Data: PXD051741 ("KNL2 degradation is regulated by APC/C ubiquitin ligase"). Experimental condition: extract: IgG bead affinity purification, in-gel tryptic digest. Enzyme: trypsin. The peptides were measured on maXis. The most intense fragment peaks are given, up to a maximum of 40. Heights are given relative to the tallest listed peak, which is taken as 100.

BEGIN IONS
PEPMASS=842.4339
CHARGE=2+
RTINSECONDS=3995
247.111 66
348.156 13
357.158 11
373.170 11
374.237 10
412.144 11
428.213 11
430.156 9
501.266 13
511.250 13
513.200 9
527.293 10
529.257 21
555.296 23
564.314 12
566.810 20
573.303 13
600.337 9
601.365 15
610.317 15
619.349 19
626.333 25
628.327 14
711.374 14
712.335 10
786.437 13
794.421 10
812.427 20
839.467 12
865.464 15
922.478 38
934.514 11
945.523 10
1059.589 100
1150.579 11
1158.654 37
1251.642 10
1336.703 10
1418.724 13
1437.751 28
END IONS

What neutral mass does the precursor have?
It comes to 1682.853 Da, via (m/z − 1.00728) × 2.

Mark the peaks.
y(2) +PM = 247.111, y(3) +T = 348.156, b(3) +MPQ = 357.158, b(5) +VV = 555.296, b(6) +A = 626.333, b(8) +PA = 794.421, b(9) +A = 865.464, b(10) +G = 922.478, b(14) = 1336.703, b(15) +T = 1437.751

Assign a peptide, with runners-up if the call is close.
MPQVVAPAAGPIGFTPM
Confidence: confident, 99%
Also possible: nothing close